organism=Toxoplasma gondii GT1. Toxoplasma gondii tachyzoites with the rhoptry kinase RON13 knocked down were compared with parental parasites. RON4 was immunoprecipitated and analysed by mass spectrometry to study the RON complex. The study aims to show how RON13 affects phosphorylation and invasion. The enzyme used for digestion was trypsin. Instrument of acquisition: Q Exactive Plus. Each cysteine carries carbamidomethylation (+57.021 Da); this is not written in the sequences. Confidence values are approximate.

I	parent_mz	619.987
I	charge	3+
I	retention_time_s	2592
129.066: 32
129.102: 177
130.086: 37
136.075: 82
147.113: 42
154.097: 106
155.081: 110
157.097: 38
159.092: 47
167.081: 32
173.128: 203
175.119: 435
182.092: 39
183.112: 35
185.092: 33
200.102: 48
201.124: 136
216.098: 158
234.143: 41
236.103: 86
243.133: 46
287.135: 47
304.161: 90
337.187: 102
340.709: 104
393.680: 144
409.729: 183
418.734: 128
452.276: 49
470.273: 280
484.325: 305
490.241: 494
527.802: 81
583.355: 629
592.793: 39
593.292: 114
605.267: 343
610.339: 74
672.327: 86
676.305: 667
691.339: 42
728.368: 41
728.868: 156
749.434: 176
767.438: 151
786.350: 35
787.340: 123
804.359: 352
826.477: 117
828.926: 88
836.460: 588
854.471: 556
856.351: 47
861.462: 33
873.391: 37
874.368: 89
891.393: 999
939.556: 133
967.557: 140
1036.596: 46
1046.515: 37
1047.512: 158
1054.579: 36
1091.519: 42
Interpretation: VRVDLPSSISQADWER 0.99
PTMs: none
Formula: C80H128N24O27
Calculated mass: 1856.9381 Da
Backbone bonds with an ion: 12 of 15
From protein: Nuclear factor NF7 (TGGT1_248810, S7V0H2)
Position in protein: 27-42
Organism: Toxoplasma gondii
Precursor neutral mass: 1856.939 Da
Residues whose order the peaks leave open: V1-D4
Ion assignments: [(175.119, "y1"), (304.161, "y2"), (490.241, "y3"), (605.267, "y4"), (676.305, "y5"), (804.359, "y6"), (891.393, "y7"), (1091.519, "y9"), (470.273, "b4"), (583.355, "b5"), (340.709, "b6^2"), (767.438, "b7"), (854.471, "b8"), (967.557, "b9"), (1054.579, "b10"), (527.802, "b10^2"), (287.135, "y2-NH3"), (786.350, "y6-H2O"), (787.340, "y6-NH3"), (393.680, "y6-H2O^2"), (873.391, "y7-H2O"), (874.368, "y7-NH3"), (749.434, "b7-H2O"), (836.460, "b8-H2O"), (418.734, "b8-H2O^2"), (826.477, "a8"), (939.556, "a9"), (157.097, "PS-CO internal"), (167.081, "PS-H2O internal"), (173.128, "SI-CO internal"), (183.112, "SI-H2O internal"), (185.092, "PS internal"), (200.102, "QA internal"), (201.124, "SI internal"), (216.098, "SQ internal"), (159.092, "immonium W")]